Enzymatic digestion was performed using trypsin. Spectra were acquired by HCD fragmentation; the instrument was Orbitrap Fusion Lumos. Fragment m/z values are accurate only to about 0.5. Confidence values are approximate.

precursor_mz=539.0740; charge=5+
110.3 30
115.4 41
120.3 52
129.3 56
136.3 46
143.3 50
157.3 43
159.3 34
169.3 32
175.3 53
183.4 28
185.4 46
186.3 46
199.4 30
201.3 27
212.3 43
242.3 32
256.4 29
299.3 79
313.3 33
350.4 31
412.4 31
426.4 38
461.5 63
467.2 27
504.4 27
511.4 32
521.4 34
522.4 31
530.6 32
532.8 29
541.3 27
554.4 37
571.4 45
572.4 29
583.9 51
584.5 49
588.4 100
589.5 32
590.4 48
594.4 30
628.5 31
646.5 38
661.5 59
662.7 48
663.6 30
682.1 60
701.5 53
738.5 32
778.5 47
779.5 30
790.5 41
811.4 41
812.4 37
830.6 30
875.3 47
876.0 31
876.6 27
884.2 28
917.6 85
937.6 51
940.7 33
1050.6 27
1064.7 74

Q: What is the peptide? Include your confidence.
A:
1. AGLPNSSNALQQWHHLFEAEGTKR (confidence 99%)

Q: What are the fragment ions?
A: immonium H at 110.3, immonium F at 120.3, y1-H2O at 157.3, immonium W at 159.3, y1 at 175.3, b3 at 242.3, y4 at 461.5, y12(3+) at 504.4, y13-H2O(3+) or y13-NH3(3+) at 541.3, y5 at 590.4, y6 at 661.5, y7 at 790.5, y14(2+) at 884.2, y8 at 937.6, y15(2+) at 940.7, y9 at 1050.6

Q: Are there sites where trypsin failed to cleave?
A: Yes: after K23 (1 in all).

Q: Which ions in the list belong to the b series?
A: b3.

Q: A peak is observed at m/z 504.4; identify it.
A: The ion y12(3+) accounts for m/z 504.4: the last 12 residues (WHHLFEAEGTKR), charge 3+.